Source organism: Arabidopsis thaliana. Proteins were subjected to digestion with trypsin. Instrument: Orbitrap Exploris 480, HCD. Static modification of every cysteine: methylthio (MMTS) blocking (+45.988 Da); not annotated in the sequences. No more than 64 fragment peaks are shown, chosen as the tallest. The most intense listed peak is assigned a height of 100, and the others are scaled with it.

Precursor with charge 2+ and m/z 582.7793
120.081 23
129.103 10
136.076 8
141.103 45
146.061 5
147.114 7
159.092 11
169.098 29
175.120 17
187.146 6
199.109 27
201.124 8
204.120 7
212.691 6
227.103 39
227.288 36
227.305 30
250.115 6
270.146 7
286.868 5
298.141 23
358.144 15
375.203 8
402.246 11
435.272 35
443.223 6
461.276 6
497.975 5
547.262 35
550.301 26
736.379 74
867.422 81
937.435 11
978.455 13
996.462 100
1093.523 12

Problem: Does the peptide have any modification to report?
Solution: No.

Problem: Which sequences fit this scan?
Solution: APEMWDLFR (near certain)

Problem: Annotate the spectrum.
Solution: 120.081 = F immonium, 141.103 = a2, 159.092 = W immonium, 169.098 = b2, 175.120 = y1, 199.109 = int PE-CO, 227.103 = int PE, 270.146 = a3, 298.141 = b3, 358.144 = int PEM, 435.272 = y3, 547.262 = y8²⁺, 550.301 = y4, 736.379 = y5, 867.422 = y6, 978.455 = y7-H2O, 996.462 = y7, 1093.523 = y8

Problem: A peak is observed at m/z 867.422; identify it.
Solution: mz=867.422; ion=y6; description=the last 6 residues (MWDLFR), charge 1+

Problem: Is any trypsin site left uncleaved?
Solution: There are none.

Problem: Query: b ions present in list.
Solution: b2 and b3.